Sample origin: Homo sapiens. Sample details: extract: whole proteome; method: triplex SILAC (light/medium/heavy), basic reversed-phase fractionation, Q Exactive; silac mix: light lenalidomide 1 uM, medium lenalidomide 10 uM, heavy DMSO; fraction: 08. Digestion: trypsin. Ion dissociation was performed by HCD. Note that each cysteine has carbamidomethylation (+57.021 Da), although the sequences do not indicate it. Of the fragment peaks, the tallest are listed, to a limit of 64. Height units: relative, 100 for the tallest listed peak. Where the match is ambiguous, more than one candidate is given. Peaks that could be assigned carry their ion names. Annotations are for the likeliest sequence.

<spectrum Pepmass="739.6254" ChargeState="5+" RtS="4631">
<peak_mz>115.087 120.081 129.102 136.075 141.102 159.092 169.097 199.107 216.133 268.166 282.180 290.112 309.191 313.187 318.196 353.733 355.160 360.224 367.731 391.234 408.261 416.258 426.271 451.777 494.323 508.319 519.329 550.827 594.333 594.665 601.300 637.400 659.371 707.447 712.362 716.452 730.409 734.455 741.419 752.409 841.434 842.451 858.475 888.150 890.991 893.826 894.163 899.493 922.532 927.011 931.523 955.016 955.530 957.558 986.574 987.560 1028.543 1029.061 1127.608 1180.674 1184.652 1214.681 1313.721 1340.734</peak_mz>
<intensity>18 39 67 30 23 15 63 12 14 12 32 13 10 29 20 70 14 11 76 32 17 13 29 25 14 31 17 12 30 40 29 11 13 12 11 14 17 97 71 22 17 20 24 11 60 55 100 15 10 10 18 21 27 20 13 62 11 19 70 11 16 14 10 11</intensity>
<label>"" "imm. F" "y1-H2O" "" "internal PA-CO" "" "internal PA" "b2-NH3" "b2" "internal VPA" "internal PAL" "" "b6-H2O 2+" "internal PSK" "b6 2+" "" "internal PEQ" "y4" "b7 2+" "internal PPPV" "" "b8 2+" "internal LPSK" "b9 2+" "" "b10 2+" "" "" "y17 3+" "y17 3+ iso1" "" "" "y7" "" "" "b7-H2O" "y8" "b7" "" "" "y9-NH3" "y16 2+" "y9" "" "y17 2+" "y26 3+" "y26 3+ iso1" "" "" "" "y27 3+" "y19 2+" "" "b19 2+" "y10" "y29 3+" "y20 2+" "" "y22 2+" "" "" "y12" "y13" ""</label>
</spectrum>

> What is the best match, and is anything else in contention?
{"SKKPPPVPALPSKLPTFGAPEQLVDLKQAGLEAAAK": "99%"}

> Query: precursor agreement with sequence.
Taking 739.6247 as the calculated m/z, the error equals +1.0 ppm.

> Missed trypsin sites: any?
3 missed: after K2, K13 and K27.

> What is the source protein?
E3 ubiquitin/ISG15 ligase TRIM25 (TRIM25, Q14258), residues 390 to 425.

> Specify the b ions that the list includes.
b2, b6, b7, b8, b9, b10 and b19.